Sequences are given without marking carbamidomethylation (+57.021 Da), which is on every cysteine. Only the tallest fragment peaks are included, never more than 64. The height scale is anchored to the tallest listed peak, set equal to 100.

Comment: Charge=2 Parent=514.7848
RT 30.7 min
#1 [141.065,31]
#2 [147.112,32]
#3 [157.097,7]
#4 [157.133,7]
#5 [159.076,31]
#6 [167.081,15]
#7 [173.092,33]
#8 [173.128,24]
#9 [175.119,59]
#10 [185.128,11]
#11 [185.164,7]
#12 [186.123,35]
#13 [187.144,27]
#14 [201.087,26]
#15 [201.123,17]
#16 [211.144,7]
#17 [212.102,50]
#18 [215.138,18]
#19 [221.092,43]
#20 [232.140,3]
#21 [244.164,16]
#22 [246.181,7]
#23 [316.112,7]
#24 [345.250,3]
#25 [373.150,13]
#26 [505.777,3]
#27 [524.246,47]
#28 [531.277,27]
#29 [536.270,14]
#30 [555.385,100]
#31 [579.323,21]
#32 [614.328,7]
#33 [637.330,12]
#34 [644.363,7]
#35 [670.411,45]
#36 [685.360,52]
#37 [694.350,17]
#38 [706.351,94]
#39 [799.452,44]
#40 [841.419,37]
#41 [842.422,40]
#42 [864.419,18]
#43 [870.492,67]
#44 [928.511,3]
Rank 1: GTAEDPIVVK [99%]
Modified residues: none | Calculated monoisotopic mass: 1027.5550 Da | Backbone bonds with an ion: 7 of 9 | Observed mass: 1027.555 Da
Matched peaks: 555.39 y5, 870.49 y8, 212.10 b3-18, 670.41 y6, 799.45 y7, 147.11 y1, 159.08 b2, 141.07 b2-18, 246.18 y2, 316.11 int(AED), 505.78 parent-18^2, 345.25 y3

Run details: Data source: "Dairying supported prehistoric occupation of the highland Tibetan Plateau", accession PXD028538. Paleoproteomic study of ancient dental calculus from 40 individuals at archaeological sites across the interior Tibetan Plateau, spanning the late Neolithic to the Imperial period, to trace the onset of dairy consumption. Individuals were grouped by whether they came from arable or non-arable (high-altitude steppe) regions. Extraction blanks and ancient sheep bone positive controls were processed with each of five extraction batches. The sample: extract: SP3 protein extraction, tryptic peptides. The digesting enzyme was trypsin. Instrument: Q Exactive.